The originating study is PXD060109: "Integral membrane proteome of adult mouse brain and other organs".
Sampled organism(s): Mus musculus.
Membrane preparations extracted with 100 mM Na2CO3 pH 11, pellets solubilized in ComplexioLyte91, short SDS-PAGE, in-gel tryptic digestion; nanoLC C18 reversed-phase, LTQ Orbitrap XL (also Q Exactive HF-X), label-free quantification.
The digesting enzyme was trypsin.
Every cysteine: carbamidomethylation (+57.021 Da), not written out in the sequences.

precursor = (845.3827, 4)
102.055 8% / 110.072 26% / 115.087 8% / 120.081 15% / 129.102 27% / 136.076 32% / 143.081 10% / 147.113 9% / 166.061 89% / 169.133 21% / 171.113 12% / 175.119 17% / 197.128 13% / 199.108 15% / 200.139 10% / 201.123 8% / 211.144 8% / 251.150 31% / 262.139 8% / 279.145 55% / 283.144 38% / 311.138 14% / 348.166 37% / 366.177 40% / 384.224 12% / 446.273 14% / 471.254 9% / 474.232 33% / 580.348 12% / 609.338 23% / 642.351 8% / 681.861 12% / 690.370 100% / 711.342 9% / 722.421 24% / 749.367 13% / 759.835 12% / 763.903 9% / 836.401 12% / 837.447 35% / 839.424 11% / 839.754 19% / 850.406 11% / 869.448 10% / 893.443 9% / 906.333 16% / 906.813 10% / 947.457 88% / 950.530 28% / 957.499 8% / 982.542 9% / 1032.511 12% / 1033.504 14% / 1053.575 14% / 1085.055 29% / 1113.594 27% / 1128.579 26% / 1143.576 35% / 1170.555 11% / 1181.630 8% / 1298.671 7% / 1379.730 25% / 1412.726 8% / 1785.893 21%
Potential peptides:
1) AAADLM[+15.9949]TYCDAHACEDPLITPVPTSENPFR - 0.60
Neutral mass: 3377.502 Da
Ions assigned:
y1: 175.119
y7: 850.406
y8: 947.457
y8^2+: 474.232
y10: 1143.576
b2: 143.081
b16^2+: 906.333
y6-H2O^2+: 366.177
b4-H2O: 311.138
a2: 115.087
imm(E): 102.055
imm(H): 110.072
imm(F): 120.081
imm(Y): 136.076